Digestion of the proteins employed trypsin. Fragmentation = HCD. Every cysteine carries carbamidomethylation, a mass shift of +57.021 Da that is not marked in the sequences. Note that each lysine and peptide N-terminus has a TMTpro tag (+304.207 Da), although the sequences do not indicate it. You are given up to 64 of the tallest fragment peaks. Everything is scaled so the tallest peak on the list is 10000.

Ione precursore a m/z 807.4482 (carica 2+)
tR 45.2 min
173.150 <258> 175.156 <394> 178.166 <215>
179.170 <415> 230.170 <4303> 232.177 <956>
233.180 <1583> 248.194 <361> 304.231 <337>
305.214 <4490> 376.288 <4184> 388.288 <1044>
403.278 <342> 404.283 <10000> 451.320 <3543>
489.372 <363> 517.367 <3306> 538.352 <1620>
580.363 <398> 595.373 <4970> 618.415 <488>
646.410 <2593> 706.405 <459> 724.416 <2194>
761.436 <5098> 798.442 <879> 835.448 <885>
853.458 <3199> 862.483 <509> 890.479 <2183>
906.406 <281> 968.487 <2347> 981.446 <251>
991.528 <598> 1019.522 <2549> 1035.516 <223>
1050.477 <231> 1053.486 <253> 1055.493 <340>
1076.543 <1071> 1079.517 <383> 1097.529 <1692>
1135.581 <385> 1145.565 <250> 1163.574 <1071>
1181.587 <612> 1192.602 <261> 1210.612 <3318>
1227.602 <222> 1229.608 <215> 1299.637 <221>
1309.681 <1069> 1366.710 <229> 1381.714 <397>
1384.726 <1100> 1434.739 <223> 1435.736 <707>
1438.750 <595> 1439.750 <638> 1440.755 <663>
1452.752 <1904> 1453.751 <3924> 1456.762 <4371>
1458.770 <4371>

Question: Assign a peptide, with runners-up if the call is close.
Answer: VLEDEEGSK
ID confidence: 99%
Other contenders: none

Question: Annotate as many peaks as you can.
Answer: 305.214 -> intact tag, 376.288 -> a1, 404.283 -> b1, 451.320 -> y1, 489.372 -> a2, 517.367 -> b2, 538.352 -> y2, 595.373 -> y3, 618.415 -> a3, 646.410 -> b3, 706.405 -> y4-H2O, 724.416 -> y4, 761.436 -> b4, 798.442 -> precursor-H2O²⁺, 835.448 -> y5-H2O, 853.458 -> y5, 862.483 -> a5, 890.479 -> b5, 968.487 -> y6, 991.528 -> a6, 1019.522 -> b6, 1076.543 -> b7, 1079.517 -> y7-H2O, 1097.529 -> y7, 1135.581 -> a8, 1145.565 -> b8-H2O, 1163.574 -> b8, 1192.602 -> y8-H2O, 1210.612 -> y8

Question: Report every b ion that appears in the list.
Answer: b1, b2, b3, b4, b5, b6, b7 and b8.

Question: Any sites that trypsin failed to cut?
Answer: None.

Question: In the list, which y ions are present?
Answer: y1, y2, y3, y4, y5, y6, y7 and y8.